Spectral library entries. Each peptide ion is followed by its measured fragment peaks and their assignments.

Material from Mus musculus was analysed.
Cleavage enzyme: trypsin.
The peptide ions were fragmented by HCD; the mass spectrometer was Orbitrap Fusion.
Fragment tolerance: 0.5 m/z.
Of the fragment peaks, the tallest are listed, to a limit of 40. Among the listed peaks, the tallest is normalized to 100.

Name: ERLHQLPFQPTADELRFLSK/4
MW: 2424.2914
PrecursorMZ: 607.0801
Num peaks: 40
129.12 28 y1-H2O
130.15 41
135.99 52
147.07 29 y1
159.02 38
183.10 24
201.10 22
217.08 23 y2-NH3
218.15 20
245.19 28
332.60 71 b5++
333.29 26
373.20 40
375.31 27
389.05 34 b6++
389.76 37
520.01 20
536.25 32 b4
550.33 29 y14+++
587.99 23 y15+++
589.36 20
590.26 23 y10++
638.91 100 y11++
664.38 42 b5
665.13 31
682.82 25
694.07 34 b17+++ or y12-H2O++
749.34 19 a6
752.94 23
776.36 27 y13++
777.35 51 b6
778.37 22 b6 13C
824.95 71 y14++
825.93 23
831.55 32
881.42 27 y15++
891.41 22
954.59 29
989.45 20 y8-H2O
1276.60 39 y11
Confidence: 99%

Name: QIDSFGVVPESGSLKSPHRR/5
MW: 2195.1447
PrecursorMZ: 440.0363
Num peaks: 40
120.21 9 Imm-F
129.11 23
173.10 6
175.04 18 y1
197.17 14
199.09 31
214.19 7 a2
215.16 8
225.10 5 b2-NH3
227.11 15
242.13 5 b2
283.32 5 y4++
326.53 5
338.51 10
339.13 6 b3-H2O
340.22 4
362.19 9
390.61 7
408.09 7
412.54 7
445.24 13
451.05 69 y12+++
519.44 11 y9++
545.49 6
548.23 8 y4-NH3
554.50 9
562.95 100 y10++
563.96 16
618.56 23
627.46 72 y11++
628.39 15
648.22 11 b6
675.73 15 y12++
676.54 16
701.41 3
716.90 4
729.30 5 b7-H2O
730.21 3
747.45 7 b7
766.29 3
Confidence: 99%